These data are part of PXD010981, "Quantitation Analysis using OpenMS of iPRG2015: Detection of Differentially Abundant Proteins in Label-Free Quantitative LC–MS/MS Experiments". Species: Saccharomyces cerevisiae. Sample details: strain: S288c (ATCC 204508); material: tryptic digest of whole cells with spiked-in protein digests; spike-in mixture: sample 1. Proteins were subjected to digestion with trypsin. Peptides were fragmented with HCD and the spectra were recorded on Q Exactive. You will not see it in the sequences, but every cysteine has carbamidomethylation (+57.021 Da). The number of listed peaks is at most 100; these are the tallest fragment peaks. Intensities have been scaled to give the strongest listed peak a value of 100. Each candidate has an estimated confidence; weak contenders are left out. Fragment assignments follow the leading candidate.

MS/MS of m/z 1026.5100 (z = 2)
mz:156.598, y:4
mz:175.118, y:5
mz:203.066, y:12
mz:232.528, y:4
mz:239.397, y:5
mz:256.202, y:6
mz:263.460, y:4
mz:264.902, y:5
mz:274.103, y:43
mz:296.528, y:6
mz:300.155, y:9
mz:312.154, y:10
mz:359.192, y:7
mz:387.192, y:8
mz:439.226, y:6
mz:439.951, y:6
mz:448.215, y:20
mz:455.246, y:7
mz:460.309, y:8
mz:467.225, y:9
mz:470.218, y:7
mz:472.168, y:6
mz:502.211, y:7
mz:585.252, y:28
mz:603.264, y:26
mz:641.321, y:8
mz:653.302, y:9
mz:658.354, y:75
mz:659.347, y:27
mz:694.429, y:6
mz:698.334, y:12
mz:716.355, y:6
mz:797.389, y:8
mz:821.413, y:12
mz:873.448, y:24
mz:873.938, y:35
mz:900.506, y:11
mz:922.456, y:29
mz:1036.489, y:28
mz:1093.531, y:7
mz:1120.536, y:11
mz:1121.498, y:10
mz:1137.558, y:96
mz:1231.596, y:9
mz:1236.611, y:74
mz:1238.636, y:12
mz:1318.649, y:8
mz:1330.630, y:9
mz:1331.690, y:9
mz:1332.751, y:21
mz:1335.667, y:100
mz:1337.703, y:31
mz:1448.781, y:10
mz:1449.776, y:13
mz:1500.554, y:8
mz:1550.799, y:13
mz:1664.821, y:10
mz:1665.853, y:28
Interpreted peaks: no assignments
Match: no peptide assigned
Observed mass: 2051.005 Da